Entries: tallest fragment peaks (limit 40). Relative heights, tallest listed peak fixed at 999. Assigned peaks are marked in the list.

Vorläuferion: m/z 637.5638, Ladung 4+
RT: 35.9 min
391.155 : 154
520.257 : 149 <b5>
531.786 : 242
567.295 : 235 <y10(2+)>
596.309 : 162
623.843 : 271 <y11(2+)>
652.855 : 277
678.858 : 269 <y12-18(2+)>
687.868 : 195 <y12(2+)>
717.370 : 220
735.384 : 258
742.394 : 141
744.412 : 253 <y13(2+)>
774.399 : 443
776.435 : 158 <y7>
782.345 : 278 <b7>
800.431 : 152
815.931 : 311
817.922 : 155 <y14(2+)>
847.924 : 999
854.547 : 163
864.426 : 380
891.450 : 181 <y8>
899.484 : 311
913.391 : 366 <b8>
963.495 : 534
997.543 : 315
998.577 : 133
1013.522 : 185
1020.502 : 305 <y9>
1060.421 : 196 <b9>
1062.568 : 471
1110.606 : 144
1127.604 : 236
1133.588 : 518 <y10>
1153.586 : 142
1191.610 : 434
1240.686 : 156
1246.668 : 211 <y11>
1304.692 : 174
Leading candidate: AHPDVFN[Deamidated]MM[Oxidation]LQILEDGRLTDSK
P(correct): 0.85
Precursor mass error: +4.5 ppm
Backbone bonds with an ion: 10 of 21
Precursor neutral mass: 2546.226 Da
Order not fixed by the main ion series: A1-V5, F6-N7, G16-K22

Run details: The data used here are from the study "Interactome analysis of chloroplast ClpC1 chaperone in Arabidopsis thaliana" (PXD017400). The sample comes from Arabidopsis thaliana. Experimental condition: material: rosette leaf, StrepTactin affinity eluate. The protease used was trypsin. Run on Q Exactive.